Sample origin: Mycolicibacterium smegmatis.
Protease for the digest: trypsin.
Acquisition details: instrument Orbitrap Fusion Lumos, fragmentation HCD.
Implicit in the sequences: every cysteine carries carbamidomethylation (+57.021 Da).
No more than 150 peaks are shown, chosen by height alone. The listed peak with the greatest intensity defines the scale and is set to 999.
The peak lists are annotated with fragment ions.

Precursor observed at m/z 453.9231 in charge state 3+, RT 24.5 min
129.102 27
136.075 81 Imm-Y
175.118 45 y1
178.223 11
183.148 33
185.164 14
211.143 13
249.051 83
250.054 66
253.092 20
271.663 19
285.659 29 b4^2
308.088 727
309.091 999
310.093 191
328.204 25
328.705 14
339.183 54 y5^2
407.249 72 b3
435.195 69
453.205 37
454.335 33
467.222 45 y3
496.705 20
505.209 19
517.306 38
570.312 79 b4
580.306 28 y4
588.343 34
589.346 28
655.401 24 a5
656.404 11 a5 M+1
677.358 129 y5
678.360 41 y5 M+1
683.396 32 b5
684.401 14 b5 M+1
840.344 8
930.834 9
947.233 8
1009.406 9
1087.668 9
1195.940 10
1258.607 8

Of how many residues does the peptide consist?
Residue count: 10.

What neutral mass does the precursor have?
1358.747 Da, which is the difference m/z − 1.00728 multiplied by 3.

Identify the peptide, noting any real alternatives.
{"LRHYLPIYER": "high"}

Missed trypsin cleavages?
The number of missed sites is 1: after R2.

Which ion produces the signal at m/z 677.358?
At m/z 677.358 the ion is y5, which denotes the last 5 residues (PIYER), charge 1+.

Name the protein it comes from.
Rmt2 (rmt2, Q2YHI2), residues 98 to 107; number of other genes with the same peptide: 1.